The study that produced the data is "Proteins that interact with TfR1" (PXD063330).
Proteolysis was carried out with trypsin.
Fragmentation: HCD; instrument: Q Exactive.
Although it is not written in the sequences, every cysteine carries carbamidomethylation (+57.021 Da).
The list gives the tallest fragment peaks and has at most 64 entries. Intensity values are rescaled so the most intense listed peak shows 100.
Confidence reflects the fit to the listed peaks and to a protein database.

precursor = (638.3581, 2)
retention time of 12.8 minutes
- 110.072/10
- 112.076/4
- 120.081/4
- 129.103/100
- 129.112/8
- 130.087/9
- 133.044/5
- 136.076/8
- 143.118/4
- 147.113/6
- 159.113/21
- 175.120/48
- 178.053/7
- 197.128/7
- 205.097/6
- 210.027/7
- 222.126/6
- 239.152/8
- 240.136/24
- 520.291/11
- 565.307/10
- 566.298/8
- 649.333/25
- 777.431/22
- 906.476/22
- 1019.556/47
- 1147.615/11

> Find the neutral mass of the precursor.
The value is 1274.702 Da, the product of (m/z − 1.00728) and 2.

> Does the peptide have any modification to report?
No modification to report.

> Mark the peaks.
ion	m/z
y1	175.12
b2-H2O	239.15
b2-NH3	240.14
y4	520.29
y9-H2O^2+	565.31
y5	649.33
y6	777.43
y7	906.48
y8	1019.56
y9	1147.62

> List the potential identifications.
KQLEKETLMR [high, 99%]